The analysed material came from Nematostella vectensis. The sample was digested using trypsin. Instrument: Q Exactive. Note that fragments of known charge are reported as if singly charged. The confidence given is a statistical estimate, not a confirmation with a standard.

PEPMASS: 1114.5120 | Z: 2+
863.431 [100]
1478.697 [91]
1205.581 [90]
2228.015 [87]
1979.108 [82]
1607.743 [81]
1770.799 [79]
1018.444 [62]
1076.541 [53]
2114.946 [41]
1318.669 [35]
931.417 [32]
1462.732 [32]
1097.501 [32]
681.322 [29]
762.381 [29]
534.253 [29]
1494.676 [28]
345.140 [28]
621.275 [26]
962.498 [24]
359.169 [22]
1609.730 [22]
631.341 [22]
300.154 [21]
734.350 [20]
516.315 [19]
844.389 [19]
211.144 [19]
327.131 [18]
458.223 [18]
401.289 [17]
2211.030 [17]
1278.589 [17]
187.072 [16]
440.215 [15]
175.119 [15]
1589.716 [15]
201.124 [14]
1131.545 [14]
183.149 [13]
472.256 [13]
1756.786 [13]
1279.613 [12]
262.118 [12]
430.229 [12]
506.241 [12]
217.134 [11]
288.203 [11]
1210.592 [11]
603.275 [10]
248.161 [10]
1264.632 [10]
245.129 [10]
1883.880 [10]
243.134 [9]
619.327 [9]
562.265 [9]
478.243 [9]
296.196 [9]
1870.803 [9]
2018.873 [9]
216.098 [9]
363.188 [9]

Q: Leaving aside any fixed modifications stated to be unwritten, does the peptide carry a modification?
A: Yes, it has carbamidomethylation on C8.

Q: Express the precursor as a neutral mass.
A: 2227.009 Da, calculated as (m/z − 1.00728) × 2.

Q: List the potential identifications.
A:
1) SAGELYEC[Carbamidomethyl]IENVTMDDILR [confident]

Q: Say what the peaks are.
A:
- y1, 175.119
- internal GE, 187.072
- internal VT, 201.124
- b3, 216.098
- internal EL, 243.134
- y2, 288.203
- internal GEL, 300.154
- b4-H2O, 327.131
- b4, 345.140
- y3, 401.289
- a5, 430.229
- b5-H2O, 440.215
- b5, 458.223
- y4, 516.315
- b6-H2O, 603.275
- y5, 631.341
- y6, 762.381
- y7, 863.431
- y8, 962.498
- y9, 1076.541
- y10, 1205.581
- y11, 1318.669
- y12, 1478.697
- y13-H2O, 1589.716
- y13, 1607.743
- y14, 1770.799
- y15, 1883.880
- p, 2228.015